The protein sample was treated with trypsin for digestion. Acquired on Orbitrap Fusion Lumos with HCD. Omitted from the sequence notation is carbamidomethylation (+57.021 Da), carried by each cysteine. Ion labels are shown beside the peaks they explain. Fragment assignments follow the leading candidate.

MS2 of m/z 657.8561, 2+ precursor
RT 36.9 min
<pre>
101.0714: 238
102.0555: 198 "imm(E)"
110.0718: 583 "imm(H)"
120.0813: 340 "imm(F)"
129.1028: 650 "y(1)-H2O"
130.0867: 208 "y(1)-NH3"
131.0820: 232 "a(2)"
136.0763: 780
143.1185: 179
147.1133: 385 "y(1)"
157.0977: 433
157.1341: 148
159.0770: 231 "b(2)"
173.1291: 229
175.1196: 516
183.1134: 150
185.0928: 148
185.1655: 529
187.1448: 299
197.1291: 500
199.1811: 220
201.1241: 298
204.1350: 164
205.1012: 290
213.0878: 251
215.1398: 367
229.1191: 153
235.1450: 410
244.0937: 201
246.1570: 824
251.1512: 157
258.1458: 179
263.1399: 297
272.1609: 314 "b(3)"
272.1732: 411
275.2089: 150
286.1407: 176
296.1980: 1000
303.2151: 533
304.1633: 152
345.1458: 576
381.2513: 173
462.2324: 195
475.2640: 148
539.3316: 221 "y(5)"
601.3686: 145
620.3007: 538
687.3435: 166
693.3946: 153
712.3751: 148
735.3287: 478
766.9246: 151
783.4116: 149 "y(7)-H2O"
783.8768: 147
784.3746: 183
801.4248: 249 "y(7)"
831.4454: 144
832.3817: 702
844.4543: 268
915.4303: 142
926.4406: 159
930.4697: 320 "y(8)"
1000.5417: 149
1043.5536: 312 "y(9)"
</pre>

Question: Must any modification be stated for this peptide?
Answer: None to report.

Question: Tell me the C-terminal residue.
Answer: Lysine (K).

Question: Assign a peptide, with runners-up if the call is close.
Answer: SAILEFDHGVVK
Estimated probability: 0.99
Alternative assignments: none in contention

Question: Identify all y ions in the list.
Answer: y1, y5, y7, y8 and y9.

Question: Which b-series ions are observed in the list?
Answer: b2 and b3.

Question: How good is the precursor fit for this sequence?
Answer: Theoretical m/z 657.8563; mass error -0.2 ppm.

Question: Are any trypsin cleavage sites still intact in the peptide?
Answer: Zero missed sites.